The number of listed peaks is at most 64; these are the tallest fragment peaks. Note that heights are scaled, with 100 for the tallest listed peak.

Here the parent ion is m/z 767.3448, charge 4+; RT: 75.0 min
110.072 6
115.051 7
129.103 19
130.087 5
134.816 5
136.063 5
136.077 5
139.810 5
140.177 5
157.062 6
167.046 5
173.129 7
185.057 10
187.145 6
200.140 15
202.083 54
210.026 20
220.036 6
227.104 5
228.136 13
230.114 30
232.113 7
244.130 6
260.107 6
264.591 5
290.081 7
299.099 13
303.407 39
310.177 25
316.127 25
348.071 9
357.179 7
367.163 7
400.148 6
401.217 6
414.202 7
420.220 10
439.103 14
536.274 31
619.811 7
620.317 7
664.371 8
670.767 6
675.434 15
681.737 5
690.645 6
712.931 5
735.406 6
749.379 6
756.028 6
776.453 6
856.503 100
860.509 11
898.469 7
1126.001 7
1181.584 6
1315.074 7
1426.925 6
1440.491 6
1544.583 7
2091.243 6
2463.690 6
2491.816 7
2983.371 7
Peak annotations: 310.177 -> y2 +YK | 536.274 -> y4 +PE | 664.371 -> y5 +K | 735.406 -> y6 +A | 898.469 -> y7 +Y | 1181.584 -> y10 +PGE | 619.811 -> y11^2+ +G | 202.083 -> b2 +SN | 316.127 -> b3 +N | 129.103 -> y1-18 | 130.087 -> y1-17 | 185.057 -> b2-17 | 299.099 -> b3-17 | 357.179 -> internal NLE | 110.072 -> imm(H) | 136.077 -> imm(Y) | 620.317 -> y11^2+ 13C
Shortlist:
1) SNNLEC(cam)VTVC(cam)HM(ox)HTEGPGEYAKPEYK | high
Precursor error: +6.0 ppm
Explained intensity: 33%
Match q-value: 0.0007
Source protein: GM14349p (anon-WO0153538.36, Q9VAC1)
Protein's organism: Drosophila melanogaster

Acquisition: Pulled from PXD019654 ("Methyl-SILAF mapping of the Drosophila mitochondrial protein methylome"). The sample under study is from Drosophila melanogaster. Digested with trypsin. Fragmentation technique: HCD.